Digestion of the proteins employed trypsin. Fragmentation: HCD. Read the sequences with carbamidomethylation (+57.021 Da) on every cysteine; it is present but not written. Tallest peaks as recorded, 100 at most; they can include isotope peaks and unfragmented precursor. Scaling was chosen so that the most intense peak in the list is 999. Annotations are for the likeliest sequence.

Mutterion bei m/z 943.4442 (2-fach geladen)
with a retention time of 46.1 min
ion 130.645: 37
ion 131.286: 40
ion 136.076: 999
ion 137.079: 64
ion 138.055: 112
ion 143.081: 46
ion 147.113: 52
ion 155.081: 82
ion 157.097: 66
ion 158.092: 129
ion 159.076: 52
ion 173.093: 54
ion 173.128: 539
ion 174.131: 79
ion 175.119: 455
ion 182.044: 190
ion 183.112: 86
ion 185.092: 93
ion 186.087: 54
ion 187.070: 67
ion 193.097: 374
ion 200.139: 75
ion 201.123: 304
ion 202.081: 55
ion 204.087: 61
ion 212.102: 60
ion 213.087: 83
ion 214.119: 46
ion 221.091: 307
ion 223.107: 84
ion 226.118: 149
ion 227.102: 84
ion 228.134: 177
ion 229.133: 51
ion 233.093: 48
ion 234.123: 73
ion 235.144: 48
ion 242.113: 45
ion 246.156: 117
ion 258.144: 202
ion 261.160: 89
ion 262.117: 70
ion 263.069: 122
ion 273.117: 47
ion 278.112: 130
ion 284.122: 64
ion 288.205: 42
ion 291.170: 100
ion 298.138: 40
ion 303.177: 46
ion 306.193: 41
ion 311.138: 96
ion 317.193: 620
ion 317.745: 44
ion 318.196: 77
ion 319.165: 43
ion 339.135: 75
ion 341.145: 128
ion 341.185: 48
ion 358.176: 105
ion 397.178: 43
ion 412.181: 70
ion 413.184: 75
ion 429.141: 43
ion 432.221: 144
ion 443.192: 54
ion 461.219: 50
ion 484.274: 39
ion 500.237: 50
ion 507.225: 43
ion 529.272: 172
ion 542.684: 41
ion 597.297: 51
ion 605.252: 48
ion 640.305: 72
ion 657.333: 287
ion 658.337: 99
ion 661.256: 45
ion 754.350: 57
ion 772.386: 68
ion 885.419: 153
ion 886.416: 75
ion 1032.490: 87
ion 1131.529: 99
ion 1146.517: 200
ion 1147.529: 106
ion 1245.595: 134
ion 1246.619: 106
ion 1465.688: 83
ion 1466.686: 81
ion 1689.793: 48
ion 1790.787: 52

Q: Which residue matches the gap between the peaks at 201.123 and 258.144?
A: Observed difference: 57.021. Matching residue: glycine (G). Residue mass: 57.021.

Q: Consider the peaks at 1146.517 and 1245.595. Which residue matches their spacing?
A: They sit 99.078 apart, and that matches valine (V) (residue mass 99.068).

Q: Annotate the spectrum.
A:
* 136.076 = imm(Y)
* 317.193 = y3
* 173.128 = a2
* 175.119 = y1
* 193.097 = int. GY-CO
* 221.091 = int. GY
* 201.123 = b2
* 657.333 = y6
* 258.144 = b3
* 1146.517 = y10
* 885.419 = y8
* 226.118 = int. PQ
* 432.221 = y4
* 1245.595 = y11
* 278.112 = int. GYG
* 158.092 = y1-NH3
* 341.145 = int. PQD
* 246.156 = y2
* 1147.529 = y10 isotope
* 658.337 = y6 isotope
* 1032.490 = y9
* 183.112 = b2-H2O
* 1465.688 = y13
* 1466.686 = y13 isotope
* 174.131 = a2 isotope
* 318.196 = y3 isotope
* 886.416 = y8 isotope
* 234.123 = int. NF-CO
* 640.305 = y6-NH3
* 412.181 = int. PQDA
* 262.117 = int. NF
* 187.070 = int. DA
* 137.079 = imm(Y) isotope
* 212.102 = int. NP
* 754.350 = y7-NH3
* 159.076 = int. DA-CO
* 229.133 = y2-NH3
* 143.081 = int. AA
* 214.119 = int. VN

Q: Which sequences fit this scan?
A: SLGYGYVNFNNPQDAAR, probability 99%

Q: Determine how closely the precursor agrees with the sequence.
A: m/z (calc) = 943.4450; error = -0.9 ppm.

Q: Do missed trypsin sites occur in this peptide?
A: Missed sites: 0.